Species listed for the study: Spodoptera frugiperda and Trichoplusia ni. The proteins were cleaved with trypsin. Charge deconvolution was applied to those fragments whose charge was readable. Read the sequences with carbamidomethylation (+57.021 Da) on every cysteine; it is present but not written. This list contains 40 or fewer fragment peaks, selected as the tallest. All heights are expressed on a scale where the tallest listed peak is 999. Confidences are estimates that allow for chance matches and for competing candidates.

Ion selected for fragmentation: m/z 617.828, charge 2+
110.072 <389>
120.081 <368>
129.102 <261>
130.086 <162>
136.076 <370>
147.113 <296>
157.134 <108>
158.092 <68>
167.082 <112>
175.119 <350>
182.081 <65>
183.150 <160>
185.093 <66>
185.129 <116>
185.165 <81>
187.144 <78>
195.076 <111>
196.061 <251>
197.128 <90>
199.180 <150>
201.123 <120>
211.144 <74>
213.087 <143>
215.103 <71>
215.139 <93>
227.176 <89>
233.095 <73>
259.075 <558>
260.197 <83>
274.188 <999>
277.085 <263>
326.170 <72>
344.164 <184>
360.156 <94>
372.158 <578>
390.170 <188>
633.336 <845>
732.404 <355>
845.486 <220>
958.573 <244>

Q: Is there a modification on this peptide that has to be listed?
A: Yes, modified as follows: oxidation on M2.

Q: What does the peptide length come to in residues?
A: Peptide length = 10 residues.

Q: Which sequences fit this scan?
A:
* EM[+15.9949]LLVPFDVR (confidence 99%)

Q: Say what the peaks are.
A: imm(F) 120.081, y1-NH3 158.092, y1 175.119, internal-VP 197.128, internal-LL-CO 199.180, b2-CH4SO 213.087, internal-DV 215.103, internal-LL 227.176, b2-H2O 259.075, y2 274.188, b2 277.085, b3-CH4SO 326.170, internal-PFD 360.156, b3-H2O 372.158, b3 390.170, y5 633.336, y6 732.404, y7 845.486, y8 958.573

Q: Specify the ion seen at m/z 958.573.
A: The peak at m/z 958.573 is assigned to y8, which represents the last 8 residues (LLVPFDVR), charge 1+.

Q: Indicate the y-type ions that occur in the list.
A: y1, y2, y5, y6, y7 and y8.